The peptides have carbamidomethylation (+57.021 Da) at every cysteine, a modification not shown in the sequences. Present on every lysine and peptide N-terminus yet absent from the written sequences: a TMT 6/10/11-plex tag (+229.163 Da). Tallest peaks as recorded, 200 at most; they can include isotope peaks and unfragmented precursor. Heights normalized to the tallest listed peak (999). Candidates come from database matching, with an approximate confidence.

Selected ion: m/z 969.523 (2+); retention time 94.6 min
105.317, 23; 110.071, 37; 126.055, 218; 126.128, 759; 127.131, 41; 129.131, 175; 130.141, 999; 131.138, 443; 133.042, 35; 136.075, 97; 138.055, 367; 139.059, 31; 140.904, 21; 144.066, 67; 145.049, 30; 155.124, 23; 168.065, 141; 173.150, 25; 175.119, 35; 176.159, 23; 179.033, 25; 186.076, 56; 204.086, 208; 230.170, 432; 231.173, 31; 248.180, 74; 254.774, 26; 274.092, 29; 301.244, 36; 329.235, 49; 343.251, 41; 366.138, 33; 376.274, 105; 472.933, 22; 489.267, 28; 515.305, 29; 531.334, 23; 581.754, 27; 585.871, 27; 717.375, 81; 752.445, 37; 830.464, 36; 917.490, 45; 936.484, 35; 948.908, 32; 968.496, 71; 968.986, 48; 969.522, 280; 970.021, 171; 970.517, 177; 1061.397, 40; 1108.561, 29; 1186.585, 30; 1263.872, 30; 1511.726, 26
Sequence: VCLDLSPGDYNVK [very strong]
Mods: only the fixed ones | Elemental formula: C80[13C]8H142N18[15N]2O26S | Monoisotopic mass: 1937.0334 Da | Share of listed intensity explained: 68% | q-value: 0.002 | Protein: Alpha-2-macroglobulin like 1 (A2ML1, F6YA47) | Organism: Equus caballus | Precursor neutral mass: 1937.031 Da | Order not shown by the fragments: L3-D4, P7-D9, Y10-V12
Peak annotations: [(130.141, "reporter"), (126.128, "reporter"), (131.138, "reporter"), (230.170, "cleaved tag"), (969.522, "p^2+"), (970.517, "p^2+ iso2"), (129.131, "reporter"), (970.021, "p^2+ iso1"), (376.274, "y1"), (136.075, "imm. Y"), (717.375, "b4"), (329.235, "b1"), (917.490, "b6"), (127.131, "reporter"), (752.445, "y4"), (830.464, "b5"), (301.244, "a1"), (133.042, "imm. C(cam)"), (231.173, "cleaved tag iso1"), (1186.585, "b9"), (1108.561, "y8"), (489.267, "b2")]

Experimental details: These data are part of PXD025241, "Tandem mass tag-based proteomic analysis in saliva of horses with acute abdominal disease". Sample: Equus caballus. Saliva collected by Salivette; acetone precipitation, DTT reduction, iodoacetamide alkylation, trypsin digestion, TMT 6-plex labelling with pooled internal standard; nano-LC (UltiMate 3000 RSLCnano) with Q Exactive Plus MS/MS. Sample conditions: material: saliva; mixed conditions: acute abdominal disease and healthy horses with pooled internal standard. Enzyme used for proteolysis: trypsin. Data were collected on Q Exactive Plus.